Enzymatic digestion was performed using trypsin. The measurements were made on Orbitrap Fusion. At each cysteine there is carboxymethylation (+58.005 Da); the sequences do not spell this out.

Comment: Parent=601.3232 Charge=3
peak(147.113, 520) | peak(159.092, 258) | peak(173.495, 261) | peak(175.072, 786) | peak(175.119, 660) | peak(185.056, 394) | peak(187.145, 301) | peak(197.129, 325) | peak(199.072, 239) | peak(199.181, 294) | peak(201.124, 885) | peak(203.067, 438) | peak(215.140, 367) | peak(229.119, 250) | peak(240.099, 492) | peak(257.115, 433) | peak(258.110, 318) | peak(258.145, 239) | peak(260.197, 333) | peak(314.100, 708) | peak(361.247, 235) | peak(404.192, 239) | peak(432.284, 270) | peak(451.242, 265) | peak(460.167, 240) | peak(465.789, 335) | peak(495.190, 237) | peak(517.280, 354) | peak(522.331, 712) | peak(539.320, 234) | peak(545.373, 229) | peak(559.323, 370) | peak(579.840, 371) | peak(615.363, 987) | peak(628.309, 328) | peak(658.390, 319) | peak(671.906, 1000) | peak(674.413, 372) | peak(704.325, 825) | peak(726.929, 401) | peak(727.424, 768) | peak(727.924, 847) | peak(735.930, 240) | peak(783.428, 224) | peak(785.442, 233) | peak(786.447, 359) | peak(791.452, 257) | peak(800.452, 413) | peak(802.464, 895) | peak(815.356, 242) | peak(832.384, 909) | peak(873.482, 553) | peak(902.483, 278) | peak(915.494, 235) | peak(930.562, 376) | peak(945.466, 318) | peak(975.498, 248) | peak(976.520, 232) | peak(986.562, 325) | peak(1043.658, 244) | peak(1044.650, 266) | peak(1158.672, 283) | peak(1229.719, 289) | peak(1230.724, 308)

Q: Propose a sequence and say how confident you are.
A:
1) DSEQIADLKQELATLK [99%]

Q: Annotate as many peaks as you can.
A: 147.113 -> y1, 175.072 -> a2, 185.056 -> b2-H2O, 187.145 -> internal TL-CO, 197.129 -> internal TL-H2O, 201.124 -> internal DL-CO, 203.067 -> b2, 215.140 -> internal TL, 229.119 -> internal DL, 240.099 -> internal EQ-H2O, 258.110 -> internal EQ, 260.197 -> y2, 314.100 -> b3-H2O, 361.247 -> y3, 432.284 -> y4, 460.167 -> b4, 465.789 -> y8++, 522.331 -> y9++, 545.373 -> y5, 579.840 -> y10++, 615.363 -> y11++, 671.906 -> y12++, 674.413 -> y6, 726.929 -> y13-H2O++, 727.424 -> y13-NH3++, 727.924 -> y13-NH3++ isotope, 735.930 -> y13++, 785.442 -> y7-NH3, 791.452 -> y14-H2O++, 800.452 -> y14++, 802.464 -> y7, 930.562 -> y8, 1043.658 -> y9, 1158.672 -> y10, 1229.719 -> y11, 1230.724 -> y11 isotope

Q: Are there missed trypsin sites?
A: Yes, 1: after K9.

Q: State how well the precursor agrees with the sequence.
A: Referenced to the computed m/z of 601.3229, the error is +0.5 ppm.